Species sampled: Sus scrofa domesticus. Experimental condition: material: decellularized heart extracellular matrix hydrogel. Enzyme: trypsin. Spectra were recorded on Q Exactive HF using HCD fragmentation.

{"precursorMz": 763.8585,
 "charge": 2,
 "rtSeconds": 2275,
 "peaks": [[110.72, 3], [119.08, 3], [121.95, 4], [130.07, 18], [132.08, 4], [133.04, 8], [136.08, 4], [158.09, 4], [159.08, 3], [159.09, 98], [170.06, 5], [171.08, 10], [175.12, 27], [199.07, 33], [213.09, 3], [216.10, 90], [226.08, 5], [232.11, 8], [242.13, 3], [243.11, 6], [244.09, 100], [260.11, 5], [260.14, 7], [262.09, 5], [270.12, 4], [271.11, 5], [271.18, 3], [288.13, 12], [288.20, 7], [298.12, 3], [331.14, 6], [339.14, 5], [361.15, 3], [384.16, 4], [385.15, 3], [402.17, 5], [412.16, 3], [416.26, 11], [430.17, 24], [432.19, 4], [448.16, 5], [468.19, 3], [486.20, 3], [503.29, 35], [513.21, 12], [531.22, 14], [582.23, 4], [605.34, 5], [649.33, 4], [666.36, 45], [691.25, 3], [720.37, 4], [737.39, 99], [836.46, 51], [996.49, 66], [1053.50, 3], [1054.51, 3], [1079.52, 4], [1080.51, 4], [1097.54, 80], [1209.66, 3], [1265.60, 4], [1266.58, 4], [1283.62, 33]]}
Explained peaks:
175.12 y1 +R
288.20 y2 +L
416.26 y3 +Q
503.29 y4 +S
666.36 y5 +Y
737.39 y6 +A
836.46 y7 +V
996.49 y8 +C[Carbamidomethyl]
1097.54 y9 +T
1283.62 y10 +W
244.09 b2 +[Carbamidomethyl]-GE
430.17 b3 +W
531.22 b4 +T
691.25 b5 +C[Carbamidomethyl]
158.09 y1-NH3
271.18 y2-NH3
649.33 y5-NH3
720.37 y6-NH3
1079.52 y9-H2O
1080.51 y9-NH3
1265.60 y10-H2O
1266.58 y10-NH3
226.08 b2-H2O
412.16 b3-H2O
513.21 b4-H2O
216.10 a2
402.17 a3
232.11 internal-C[Carbamidomethyl]V-CO
260.11 internal-C[Carbamidomethyl]V
260.14 internal-WT-CO
262.09 internal-TC[Carbamidomethyl]
270.12 internal-WT-H2O
288.13 internal-WT
331.14 internal-C[Carbamidomethyl]VA
361.15 internal-TC[Carbamidomethyl]V
432.19 internal-TC[Carbamidomethyl]VA
448.16 internal-WTC[Carbamidomethyl]
133.04 imm(C(cam))
136.08 imm(Y)
159.09 imm(W)
ID: [Carbamidomethyl]-GEWTC[Carbamidomethyl]VAYSQLR (70%) / another sequence or form (30%)